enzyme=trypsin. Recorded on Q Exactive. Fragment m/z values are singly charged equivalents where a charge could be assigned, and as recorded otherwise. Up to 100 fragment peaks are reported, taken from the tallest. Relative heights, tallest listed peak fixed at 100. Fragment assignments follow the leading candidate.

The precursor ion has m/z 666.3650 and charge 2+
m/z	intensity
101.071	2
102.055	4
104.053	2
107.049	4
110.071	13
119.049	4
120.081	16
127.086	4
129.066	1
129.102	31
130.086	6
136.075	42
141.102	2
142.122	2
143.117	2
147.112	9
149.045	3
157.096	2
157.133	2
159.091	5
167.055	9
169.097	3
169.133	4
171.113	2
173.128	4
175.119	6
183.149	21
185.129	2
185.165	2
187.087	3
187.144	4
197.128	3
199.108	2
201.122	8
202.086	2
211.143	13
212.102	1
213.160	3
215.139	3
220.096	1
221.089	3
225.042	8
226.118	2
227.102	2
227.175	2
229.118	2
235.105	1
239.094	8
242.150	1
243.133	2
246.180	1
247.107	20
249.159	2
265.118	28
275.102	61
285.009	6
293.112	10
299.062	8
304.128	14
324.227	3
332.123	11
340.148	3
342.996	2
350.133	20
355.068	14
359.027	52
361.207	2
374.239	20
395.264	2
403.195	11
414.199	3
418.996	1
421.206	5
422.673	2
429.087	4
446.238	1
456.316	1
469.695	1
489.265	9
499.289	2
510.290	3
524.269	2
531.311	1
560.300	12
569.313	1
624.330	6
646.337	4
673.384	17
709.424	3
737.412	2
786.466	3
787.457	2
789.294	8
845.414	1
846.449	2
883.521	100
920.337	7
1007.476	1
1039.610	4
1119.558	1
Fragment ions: 147.112 is y_1 +K, 374.239 is y_4 +GGI, 489.265 is y_5 +D, 560.300 is y_6 +A, 673.384 is y_7 +I, 786.466 is y_8 +I, 883.521 is y_9 +P, 1039.610 is y_11 +GV, 293.112 is b_2 +EY, 350.133 is b_3 +G, 129.102 is y_1-18, 130.086 is y_1-17, 275.102 is b_2-18, 332.123 is b_3-18, 102.055 is a_1, 265.118 is a_2, 143.117 is int(GI-28), 157.096 is int(GV), 157.133 is int(IA-28), 169.133 is int(VP-28), 171.113 is int(GI), 183.149 is int(PI-28), 185.129 is int(IA), 197.128 is int(VP), 211.143 is int(PI), 227.175 is int(II), 324.227 is int(PII), 395.264 is int(PIIA), 510.290 is int(PIIAD), 136.075 is immonium Y
Proposed peptide: EYGVPIIADGGIK
Assignment confidence: very strong
Molecular formula: C61H98N14O19; Theoretical neutral mass: 1330.7133 Da; Precursor error: +1.6 ppm; Bond coverage: 9 of 12; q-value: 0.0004; Neutral mass: 1330.715 Da